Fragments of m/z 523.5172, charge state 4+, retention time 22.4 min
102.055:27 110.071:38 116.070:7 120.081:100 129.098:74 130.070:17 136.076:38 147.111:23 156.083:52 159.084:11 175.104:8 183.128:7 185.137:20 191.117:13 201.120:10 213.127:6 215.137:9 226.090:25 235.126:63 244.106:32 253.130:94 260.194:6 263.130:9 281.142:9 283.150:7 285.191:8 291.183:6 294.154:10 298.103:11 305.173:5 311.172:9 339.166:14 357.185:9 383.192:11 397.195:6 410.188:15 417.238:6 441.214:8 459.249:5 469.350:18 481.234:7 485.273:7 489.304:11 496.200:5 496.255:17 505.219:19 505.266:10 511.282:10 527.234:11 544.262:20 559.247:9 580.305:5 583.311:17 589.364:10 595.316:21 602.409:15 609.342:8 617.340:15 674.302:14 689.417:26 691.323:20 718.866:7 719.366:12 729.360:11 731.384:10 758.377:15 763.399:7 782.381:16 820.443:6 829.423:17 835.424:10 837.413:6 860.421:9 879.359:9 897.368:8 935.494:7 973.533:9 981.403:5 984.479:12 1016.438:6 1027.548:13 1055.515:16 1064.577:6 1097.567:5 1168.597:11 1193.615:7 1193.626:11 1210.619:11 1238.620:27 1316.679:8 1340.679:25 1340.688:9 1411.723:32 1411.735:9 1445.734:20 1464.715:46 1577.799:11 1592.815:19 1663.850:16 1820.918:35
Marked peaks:
y2 +PH	253.13
y4 +KD	496.26
y5 +I	609.34
y5++	305.17
y7 +PE	835.42
y11	1316.68
y12 +E	1445.73
y13 +F	1592.82
y14 +A	1663.85
y8-NH3++	459.25
b3-NH3	298.10
b5-H2O	481.23
b11-H2O	1238.62
b13-H2O	1464.72
b14-H2O	1577.80
b16-H2O	1820.92
int. PEIKD	583.31
imm. E	102.06
imm. H	110.07
imm. F	120.08
ID: QGEIAFEERPVPEIKDPH - 0.60
Observed mass: 2090.040 Da

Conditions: Protease for the digest: trypsin.